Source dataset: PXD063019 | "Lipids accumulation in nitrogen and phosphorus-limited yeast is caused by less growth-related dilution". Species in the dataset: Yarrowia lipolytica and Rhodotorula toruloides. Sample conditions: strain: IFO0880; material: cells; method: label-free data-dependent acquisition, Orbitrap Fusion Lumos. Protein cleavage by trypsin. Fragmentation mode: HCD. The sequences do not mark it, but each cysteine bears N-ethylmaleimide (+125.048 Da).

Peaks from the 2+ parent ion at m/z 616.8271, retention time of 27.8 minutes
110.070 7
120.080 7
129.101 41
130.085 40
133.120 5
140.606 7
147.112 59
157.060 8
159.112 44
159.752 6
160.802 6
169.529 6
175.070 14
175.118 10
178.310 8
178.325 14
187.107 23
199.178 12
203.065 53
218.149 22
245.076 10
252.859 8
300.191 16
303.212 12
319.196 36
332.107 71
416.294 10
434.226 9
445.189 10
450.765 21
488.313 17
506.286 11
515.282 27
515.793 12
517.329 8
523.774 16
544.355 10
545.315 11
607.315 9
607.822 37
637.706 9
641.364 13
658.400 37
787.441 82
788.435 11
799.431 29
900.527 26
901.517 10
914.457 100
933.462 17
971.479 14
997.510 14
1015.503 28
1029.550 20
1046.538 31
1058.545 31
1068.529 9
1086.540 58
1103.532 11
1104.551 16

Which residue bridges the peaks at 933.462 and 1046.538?
Observed difference: 113.076. Matching residue: leucine or isoleucine (L/I). Residue mass: 113.084.

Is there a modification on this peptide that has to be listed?
No modification to report.

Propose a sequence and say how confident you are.
SVLIRDDDTAK
Match probability: 99%

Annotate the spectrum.
* 129.101 = y1-H2O
* 130.085 = y1-NH3
* 147.112 = y1
* 159.112 = a2
* 187.107 = b2
* 218.149 = y2
* 300.191 = b3
* 319.196 = y3
* 434.226 = y4
* 523.774 = y9++
* 607.822 = p-H2O++
* 799.431 = b7
* 914.457 = b8
* 933.462 = y8
* 1015.503 = b9
* 1046.538 = y9
* 1058.545 = a10
* 1068.529 = b10-H2O
* 1086.540 = b10
Further peaks fit a co-eluting peptide: SDEIENQLRK [z=2] - b2 203.065, y2 303.212, b3 332.107, y3 416.294, b4 445.189, y4 544.355, y5 658.400, y6 787.441, y7 900.527